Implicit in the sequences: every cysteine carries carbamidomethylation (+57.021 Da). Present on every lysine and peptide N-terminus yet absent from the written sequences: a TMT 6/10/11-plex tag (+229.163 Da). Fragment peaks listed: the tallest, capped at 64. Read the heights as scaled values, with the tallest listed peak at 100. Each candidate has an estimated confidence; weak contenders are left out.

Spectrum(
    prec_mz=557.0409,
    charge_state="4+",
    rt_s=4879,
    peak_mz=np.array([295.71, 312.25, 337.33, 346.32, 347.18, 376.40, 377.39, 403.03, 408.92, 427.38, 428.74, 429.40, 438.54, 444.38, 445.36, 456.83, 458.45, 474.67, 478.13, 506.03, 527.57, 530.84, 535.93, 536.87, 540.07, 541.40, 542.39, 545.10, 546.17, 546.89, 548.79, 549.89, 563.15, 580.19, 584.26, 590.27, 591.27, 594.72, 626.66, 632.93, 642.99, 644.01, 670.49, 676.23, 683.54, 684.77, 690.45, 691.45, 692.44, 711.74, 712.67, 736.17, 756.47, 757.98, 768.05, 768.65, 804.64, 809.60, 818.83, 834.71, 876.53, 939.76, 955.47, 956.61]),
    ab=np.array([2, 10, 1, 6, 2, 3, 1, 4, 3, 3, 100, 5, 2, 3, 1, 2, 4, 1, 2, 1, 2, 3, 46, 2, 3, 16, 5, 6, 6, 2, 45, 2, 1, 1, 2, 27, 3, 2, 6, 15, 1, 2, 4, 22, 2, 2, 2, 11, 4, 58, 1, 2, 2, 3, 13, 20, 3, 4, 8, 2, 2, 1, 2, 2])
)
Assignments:
312.25,y2
427.38,y3
691.45,y5
346.32,y5(2+)
804.64,y6
458.45,b2
626.66,b8(2+)
676.23,b9(2+)
711.74,b10(2+)
768.05,b11(2+)
818.83,b12(2+)
590.27,y4 or y14(3+)
692.44,y5+i
ID: VEVRPMM[Oxidation]YVALTYDHR [medium]; else VEVRPM[Oxidation]MYVALTYDHR [very low]
Organism: Mus musculus | Observed mass: 2224.134 Da

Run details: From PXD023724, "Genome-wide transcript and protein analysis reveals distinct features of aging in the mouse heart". The sample comes from Mus musculus. Sample details: strain: Diversity Outbred; material: heart; mixed in run: 10 mice of ages 6, 12 and 18 months, both sexes. Digestion: trypsin. Tandem mass spectra were obtained on Orbitrap Fusion by means of CID fragmentation. Fragment masses are of low resolution, good to about 0.5 m/z.